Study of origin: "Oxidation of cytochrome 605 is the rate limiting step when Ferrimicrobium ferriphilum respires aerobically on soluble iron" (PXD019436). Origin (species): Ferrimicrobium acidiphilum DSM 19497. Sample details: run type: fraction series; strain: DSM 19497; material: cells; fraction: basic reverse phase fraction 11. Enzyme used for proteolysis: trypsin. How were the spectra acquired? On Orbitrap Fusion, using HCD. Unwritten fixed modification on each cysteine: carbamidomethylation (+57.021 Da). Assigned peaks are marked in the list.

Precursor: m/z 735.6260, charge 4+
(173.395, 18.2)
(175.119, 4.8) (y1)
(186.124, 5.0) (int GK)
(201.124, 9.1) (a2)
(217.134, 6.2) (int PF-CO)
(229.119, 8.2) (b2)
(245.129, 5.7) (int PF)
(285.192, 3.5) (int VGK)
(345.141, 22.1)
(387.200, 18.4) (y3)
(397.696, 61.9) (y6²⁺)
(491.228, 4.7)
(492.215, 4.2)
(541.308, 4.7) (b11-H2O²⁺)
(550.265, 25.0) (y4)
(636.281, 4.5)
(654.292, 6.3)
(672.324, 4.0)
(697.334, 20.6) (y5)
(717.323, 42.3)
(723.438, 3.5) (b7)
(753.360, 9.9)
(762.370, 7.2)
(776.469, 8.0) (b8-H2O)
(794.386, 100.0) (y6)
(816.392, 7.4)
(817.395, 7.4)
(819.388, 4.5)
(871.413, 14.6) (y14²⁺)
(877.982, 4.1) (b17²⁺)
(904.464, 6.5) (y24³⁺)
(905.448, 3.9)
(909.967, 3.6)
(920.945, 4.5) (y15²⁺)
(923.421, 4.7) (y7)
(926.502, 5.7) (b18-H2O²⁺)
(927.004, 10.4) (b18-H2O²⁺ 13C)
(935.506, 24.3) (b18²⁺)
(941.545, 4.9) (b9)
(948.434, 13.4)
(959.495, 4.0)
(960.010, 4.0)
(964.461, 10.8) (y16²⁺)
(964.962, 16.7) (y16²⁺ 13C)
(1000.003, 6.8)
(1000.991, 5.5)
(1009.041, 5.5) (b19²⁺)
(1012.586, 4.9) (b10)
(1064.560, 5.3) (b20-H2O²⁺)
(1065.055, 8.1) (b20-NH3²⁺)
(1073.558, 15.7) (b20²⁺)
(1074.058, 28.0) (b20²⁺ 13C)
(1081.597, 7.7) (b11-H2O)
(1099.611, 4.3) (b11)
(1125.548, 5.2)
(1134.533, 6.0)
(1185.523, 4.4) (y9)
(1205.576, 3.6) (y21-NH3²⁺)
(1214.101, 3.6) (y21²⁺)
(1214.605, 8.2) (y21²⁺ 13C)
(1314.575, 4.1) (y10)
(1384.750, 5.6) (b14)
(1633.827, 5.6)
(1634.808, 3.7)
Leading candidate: EVVGKPIAFASVGEKLEDFEPFYPDR (0.99)
Elemental formula: C137H203N31O41 | Precursor mass error: -0.1 ppm | Protein's organism: Ferrimicrobium acidiphilum | Residues the ladder does not order: E1-V2, V3-K5, P6-I7, A8-F9, G13-E14, K15-L16, P24-D25